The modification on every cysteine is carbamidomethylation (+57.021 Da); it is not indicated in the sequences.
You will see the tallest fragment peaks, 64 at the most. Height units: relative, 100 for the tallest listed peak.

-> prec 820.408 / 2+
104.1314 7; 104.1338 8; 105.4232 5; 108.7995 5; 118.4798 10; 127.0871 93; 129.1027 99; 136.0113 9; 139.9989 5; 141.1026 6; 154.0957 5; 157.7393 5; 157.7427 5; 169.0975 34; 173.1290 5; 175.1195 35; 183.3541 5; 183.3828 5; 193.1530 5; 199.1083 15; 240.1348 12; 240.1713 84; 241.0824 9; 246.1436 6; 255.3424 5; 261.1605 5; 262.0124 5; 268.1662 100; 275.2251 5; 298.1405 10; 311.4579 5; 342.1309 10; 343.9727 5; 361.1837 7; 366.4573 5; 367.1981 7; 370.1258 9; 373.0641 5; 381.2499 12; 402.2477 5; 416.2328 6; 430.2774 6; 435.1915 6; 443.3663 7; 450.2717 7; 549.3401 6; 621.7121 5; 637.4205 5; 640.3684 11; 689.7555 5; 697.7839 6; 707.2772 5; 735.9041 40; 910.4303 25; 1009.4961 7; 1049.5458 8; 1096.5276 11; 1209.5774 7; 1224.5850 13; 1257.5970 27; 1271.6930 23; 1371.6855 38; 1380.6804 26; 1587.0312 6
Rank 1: KMGVQSVAVYSEADR
Conf.: highly likely
Theoretical neutral mass: 1638.8036 Da; Share of listed intensity explained: 13%; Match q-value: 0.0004; Source protein: Methylcrotonoyl-CoA carboxylase subunit alpha, mitochondrial (Mccc1, Q99MR8); Position in protein: 66-80; Taxon: Mus musculus; Neutral mass: 1638.801 Da
Ion assignments: {"175.1195": "y1+", "1380.6804": "y13+", "910.4303": "y8+", "1224.5850": "y11+", "1096.5276": "y10+", "1009.4961": "y9+", "361.1837": "y3+", "416.2328": "b4+"}

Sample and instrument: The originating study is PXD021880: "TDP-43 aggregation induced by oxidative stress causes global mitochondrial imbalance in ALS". Derived from Mus musculus. Digestion: trypsin. Instrument of acquisition: Q Exactive HF. The software merged each recognised isotope cluster into one peak at charge 1.